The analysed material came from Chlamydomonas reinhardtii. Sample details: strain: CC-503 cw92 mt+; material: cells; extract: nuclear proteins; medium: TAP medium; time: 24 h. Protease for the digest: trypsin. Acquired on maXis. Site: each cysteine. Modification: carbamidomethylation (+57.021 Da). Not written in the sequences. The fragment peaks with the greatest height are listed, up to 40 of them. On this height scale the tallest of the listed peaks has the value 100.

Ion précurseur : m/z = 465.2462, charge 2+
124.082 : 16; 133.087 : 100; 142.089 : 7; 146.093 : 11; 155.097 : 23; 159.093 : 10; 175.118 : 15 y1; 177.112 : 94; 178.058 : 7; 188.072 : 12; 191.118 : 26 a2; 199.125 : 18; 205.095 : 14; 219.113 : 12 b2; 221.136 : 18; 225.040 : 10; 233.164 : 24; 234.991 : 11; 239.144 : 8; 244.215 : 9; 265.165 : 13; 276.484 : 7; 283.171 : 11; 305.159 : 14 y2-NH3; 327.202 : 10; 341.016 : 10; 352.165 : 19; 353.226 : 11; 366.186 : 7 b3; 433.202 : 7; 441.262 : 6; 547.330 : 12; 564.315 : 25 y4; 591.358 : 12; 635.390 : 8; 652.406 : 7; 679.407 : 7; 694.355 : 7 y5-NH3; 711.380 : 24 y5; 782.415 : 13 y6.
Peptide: FAFIEFR
Certainty: highly likely
Chemical formula: C47H64N10O10; Theoretical neutral mass: 928.4807 Da; Source protein: RRM domain-containing protein (CHLRE_12g549100v5, A0A2K3D6A2)